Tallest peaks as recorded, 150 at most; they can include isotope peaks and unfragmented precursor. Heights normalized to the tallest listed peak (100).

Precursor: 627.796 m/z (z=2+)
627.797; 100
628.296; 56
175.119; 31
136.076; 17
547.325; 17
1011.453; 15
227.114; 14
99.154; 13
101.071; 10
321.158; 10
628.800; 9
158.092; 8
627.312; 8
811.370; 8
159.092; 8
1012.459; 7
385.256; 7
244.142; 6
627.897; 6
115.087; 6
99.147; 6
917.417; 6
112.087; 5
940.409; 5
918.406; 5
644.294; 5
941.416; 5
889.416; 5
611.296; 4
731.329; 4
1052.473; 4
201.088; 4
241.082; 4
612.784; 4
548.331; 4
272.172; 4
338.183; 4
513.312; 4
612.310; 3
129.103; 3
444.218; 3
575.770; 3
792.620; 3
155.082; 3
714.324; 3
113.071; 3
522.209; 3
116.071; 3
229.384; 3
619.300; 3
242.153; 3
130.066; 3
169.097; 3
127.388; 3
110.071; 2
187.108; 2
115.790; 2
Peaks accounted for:
112.087  imm R-NH3
136.076  imm Y
158.092  y1-NH3+
159.092  imm W
175.119  y1+
201.088  int. AE
227.114  b2-NH3+
244.142  b2+
321.158  y2-NH3+
338.183  y2+
444.218  b4+
575.770  y9-NH3++
611.296  y4+
627.797  precursor++
628.296  precursor++ M+1
628.800  precursor++ M+2
644.294  b6+
731.329  b7+
811.370  y6+
889.416  a8+
917.417  b8+
940.409  y7+
941.416  y7+ M+1
1011.453  y8+
1012.459  y8+ M+1
Candidate peptides:
1) SRAEAESWYR: firm
Formula: C54H79N17O18
Matched intensity: 70%
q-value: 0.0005
Observed mass: 1253.577 Da
Order taken from the database: S1-R2, A5-E6

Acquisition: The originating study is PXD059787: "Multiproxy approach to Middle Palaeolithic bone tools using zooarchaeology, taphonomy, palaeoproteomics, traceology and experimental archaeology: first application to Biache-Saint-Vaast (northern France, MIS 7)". The digesting enzyme was trypsin. Ion dissociation was performed by HCD.